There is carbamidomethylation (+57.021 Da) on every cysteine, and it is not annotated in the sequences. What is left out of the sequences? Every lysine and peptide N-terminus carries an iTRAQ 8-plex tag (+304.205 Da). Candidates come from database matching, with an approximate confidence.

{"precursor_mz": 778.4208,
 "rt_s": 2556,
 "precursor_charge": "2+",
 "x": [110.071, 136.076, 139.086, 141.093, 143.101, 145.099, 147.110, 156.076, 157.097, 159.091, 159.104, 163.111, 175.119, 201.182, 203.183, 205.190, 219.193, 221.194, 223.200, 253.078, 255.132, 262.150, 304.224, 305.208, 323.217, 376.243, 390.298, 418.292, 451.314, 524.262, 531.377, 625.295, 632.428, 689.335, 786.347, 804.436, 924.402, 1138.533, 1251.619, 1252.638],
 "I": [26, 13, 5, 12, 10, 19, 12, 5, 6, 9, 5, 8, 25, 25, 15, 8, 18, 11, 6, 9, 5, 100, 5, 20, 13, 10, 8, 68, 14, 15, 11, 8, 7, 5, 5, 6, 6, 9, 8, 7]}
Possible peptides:
1. ILTPSDFTN[+0.9840]SR 0.99
Calculated mass: 1554.8196 Da; Precursor error: +4.8 ppm; Matched intensity: 42%; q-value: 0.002; Protein: Putative hemocytin (C7M84_019118, A0A3R7P7D5); Species: Penaeus vannamei
Interpreted peaks: y2 at 262.150, b1 at 418.292, y1 at 175.119, b2 at 531.377, y10 at 1138.533, a1 at 390.298, y5 at 625.295, b3 at 632.428, y8 at 924.402

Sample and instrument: The sample originates from Penaeus vannamei. Recorded for this sample: material: hepatopancreas; treatment: white spot syndrome virus infection; time: 12 h post infection. Protease: trypsin. Instrument of acquisition: Q Exactive HF.